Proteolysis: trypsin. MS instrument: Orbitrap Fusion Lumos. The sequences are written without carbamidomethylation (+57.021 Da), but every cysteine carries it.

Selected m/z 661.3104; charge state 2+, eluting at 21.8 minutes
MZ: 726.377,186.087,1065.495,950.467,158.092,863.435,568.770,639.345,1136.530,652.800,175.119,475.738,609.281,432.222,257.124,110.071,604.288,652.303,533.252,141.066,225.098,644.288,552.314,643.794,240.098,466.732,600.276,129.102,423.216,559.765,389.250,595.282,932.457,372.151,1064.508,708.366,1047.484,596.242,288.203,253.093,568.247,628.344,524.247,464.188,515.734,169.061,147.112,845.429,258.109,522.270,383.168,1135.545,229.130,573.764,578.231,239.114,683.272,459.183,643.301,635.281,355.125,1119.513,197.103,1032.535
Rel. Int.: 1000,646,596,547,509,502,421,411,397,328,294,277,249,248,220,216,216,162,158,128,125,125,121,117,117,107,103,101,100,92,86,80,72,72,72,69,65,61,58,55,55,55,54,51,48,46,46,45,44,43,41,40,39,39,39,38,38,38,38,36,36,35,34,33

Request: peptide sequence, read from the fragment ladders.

Neutral precursor mass: 1320.606 Da, from m/z 661.3104 at charge 2+.

The y-ion series, read from the C-terminus, with a start of 19.018 (water plus a proton):
y1 175.119: +156.101 = R
y2 288.203: +113.084 = L/I
y3 389.250: +101.047 = T
y4 552.314: +163.064 = Y
y5 639.345: +87.031 = S
y6 726.377: +87.032 = S
y7 863.435: +137.058 = H
y8 950.467: +87.032 = S
y9 1065.495: +115.028 = a gap consistent with D
y10 1136.530: +71.035 = A
MH+ - last y ion: 185.08 = a gap that fits A + N, or G + Q (order open)

Starting from a proton (1.007), the b series reads from the N-terminus:
b2 186.087: +185.080 = a gap that fits A + N, or G + Q (order open)
b3 257.124: +71.037 = A
b4 372.151: +115.027 = a gap consistent with D
b5 459.183: +87.032 = S
b6 596.242: +137.059 = H
b7 683.272: +87.030 = S

So far the sequence reads {185.080}A{115.027}SHSSYTLR, with masses in place of the unread parts. I and L are not distinguished.

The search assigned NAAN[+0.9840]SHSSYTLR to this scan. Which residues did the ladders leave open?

The gap of 185.080 is NA, calculated 185.080.
The gap of 115.027 is N[+0.9840], calculated 115.027.
Its calculated mass is 1320.606 Da, and the precursor gives 1320.606.

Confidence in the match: 99%
Assignments:
175.119  y1
288.203  y2
389.250  y3
552.314  y4
639.345  y5
726.377  y6
863.435  y7
432.222  y7^2
950.467  y8
475.738  y8^2
1065.495  y9
533.252  y9^2
1136.530  y10
568.770  y10^2
604.288  y11^2
186.087  b2
257.124  b3
372.151  b4
459.183  b5
596.242  b6
683.272  b7
708.366  y6-H2O
845.429  y7-H2O
423.216  y7-H2O^2
932.457  y8-H2O
466.732  y8-H2O^2
1047.484  y9-H2O
524.247  y9-H2O^2
1119.513  y10-NH3
559.765  y10-H2O^2
595.282  y11-H2O^2
169.061  b2-NH3
239.114  b3-H2O
240.098  b3-NH3
355.125  b4-NH3
578.231  b6-H2O
158.092  a2
229.130  a3
568.247  a6
652.303  parent-H2O^2
652.800  parent-NH3^2
197.103  internal SH-CO
225.098  internal SH
258.109  internal AAN[+0.9840]
110.071  H immonium